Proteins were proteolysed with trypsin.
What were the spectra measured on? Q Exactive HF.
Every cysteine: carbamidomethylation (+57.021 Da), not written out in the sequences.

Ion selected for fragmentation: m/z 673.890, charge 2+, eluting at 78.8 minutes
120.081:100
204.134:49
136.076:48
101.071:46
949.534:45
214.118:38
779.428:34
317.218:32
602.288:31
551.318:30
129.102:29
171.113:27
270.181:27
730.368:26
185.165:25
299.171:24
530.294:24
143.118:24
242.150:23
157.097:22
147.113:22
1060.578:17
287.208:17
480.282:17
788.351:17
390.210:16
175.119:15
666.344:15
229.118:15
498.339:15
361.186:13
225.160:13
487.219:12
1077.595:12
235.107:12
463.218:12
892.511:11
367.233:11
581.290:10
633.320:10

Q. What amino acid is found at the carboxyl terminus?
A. K (lysine).

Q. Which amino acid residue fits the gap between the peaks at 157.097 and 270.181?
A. gap=113.084; residue=leucine or isoleucine (L/I); residue mass=113.084

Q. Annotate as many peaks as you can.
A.
- 101.071: imm Q
- 129.102: a2
- 136.076: imm Y
- 143.118: internal-GL-CO
- 147.113: y1
- 157.097: b2
- 171.113: internal-GL
- 204.134: y2
- 229.118: internal-LD
- 235.107: internal-AY
- 242.150: internal-LQ
- 270.181: b3
- 299.171: internal-GLQ
- 317.218: y3
- 463.218: internal-LDAY
- 480.282: y4
- 530.294: y10-H2O^2+
- 551.318: y5
- 666.344: y6
- 779.428: y7
- 892.511: y8
- 949.534: y9
- 1077.595: y10

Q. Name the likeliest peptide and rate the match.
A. VGLQGILDAYLGK [high, 99%]

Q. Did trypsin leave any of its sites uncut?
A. The peptide contains none.

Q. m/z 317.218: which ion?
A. The identity of the m/z 317.218 peak is y3: the last 3 residues (LGK), charge 1+.

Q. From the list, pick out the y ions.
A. y1, y2, y3, y4, y5, y6, y7, y8, y9 and y10.